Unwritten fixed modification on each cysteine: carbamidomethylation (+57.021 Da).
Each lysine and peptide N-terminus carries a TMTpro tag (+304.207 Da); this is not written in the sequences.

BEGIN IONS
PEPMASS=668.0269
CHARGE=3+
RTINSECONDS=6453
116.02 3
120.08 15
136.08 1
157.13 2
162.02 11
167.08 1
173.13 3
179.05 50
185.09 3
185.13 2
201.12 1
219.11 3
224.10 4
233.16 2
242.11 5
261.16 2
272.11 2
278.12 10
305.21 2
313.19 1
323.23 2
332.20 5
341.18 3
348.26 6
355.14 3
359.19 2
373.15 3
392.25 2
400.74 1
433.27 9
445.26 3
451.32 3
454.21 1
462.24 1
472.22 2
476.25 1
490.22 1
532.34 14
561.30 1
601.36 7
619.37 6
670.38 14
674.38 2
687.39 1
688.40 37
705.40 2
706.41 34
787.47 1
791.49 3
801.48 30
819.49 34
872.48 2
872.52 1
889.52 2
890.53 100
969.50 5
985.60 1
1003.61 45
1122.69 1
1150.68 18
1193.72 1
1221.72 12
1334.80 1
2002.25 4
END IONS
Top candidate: GAVSSLALFALMGTTVC
ID confidence: 99%
Intensity explained: 82%
Peptide ends: one end was not made by the enzyme
Interpreted peaks: 179.05 [y1 +C], 278.12 [y2 +V], 433.27 [b2 +GA], 532.34 [b3 +V], 619.37 [b4 +S], 706.41 [b5 +S], 819.49 [b6 +L], 890.53 [b7 +A], 1003.61 [b8 +L], 1150.68 [b9 +F], 1221.72 [b10 +A], 1334.80 [b11 +L], 601.36 [b4-H2O], 688.40 [b5-H2O], 801.48 [b6-H2O], 872.52 [b7-H2O], 985.60 [b8-H2O], 791.49 [a6], 1122.69 [a9], 1193.72 [a10], 157.13 [int. LA-CO], 173.13 [int. SL-CO], 185.13 [int. LA], 201.12 [int. SL], 219.11 [int. FA], 233.16 [int. LF-CO], 261.16 [int. LF], 332.20 [int. ALF], 359.19 [int. SSLA], 120.08 [F immonium], 305.21 [tag ion]

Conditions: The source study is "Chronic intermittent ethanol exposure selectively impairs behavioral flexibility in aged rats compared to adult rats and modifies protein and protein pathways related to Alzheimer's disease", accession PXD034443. Species: Rattus norvegicus. Experimental condition: material: hippocampus; time: aged (70 weeks old at start); tmt mix: ethanol gavage and water gavage rats; fraction: 3. Digestion of the proteins employed trypsin. What were the spectra measured on? Q Exactive HF.